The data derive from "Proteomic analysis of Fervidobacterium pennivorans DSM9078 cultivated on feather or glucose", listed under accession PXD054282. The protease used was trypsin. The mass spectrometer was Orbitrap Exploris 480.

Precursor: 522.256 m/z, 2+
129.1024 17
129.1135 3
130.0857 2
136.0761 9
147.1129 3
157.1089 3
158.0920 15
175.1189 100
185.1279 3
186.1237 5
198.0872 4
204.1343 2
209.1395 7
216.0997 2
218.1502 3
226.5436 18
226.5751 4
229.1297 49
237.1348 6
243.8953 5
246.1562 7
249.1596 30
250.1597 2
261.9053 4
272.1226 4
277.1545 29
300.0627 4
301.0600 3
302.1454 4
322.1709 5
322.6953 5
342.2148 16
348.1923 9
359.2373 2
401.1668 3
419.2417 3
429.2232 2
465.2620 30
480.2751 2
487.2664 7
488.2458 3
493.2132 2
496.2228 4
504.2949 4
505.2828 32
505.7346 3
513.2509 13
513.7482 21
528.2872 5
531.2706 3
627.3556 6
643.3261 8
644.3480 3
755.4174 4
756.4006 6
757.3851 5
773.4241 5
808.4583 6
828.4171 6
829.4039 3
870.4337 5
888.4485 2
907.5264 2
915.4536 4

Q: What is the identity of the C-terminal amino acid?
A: R, that is, arginine.

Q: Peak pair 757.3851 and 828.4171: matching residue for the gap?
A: Here the gap is 71.0320, a match for alanine (A) with its residue mass of 71.0371.

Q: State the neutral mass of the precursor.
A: 1042.497 Da [(m/z − 1.00728) × 2].

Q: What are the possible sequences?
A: QSANHSLMR
Estimated probability: 0.99
Other candidates: none close

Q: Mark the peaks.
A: imm. R at 129.1135 | y1-H2O at 157.1089 | y1-NH3 at 158.0920 | y1 at 175.1189 | b2-H2O at 198.0872 | b2 at 216.0997 | y5++ at 322.1709 | y3 at 419.2417 | precursor-H2O++ at 513.2509 | precursor-NH3++ at 513.7482 | y5 at 643.3261 | y6 at 757.3851 | y7 at 828.4171 | y8 at 915.4536